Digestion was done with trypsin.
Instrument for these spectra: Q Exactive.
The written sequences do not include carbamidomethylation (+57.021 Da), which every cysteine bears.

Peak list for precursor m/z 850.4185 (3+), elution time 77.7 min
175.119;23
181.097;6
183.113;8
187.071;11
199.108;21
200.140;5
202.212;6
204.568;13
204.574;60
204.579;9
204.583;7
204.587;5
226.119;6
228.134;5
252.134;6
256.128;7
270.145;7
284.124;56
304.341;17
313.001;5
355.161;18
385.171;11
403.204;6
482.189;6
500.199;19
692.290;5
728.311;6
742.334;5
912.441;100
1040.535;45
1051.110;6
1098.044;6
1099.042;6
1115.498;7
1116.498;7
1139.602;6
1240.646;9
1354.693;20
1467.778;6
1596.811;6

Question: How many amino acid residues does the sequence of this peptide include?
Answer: A total of 23 residues.

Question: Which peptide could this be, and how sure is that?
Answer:
- DAPAPTADDVELNTVKPFCAYVR - 99%

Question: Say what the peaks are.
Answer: 912.44 y7, 284.12 b3, 1040.54 y8, 175.12 y1, 199.11 internal PT, 1354.69 y11, 500.20 internal PTADD, 355.16 b4, 187.07 b2, 385.17 internal PTAD, 1240.65 y10, 256.13 a3, 270.15 internal APT, 181.10 internal PT-H2O, 252.13 internal APT-H2O, 1596.81 y13, 1467.78 y12, 1098.04 y19++, 1139.60 y9, 200.14 internal LN-CO, 228.13 internal LN

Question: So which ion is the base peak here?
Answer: The ion y7 gives the peak at m/z 912.441; it corresponds to the last 7 residues (PFCAYVR), charge 1+.

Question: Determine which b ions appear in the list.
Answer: b2, b3 and b4.

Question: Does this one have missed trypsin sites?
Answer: No, none.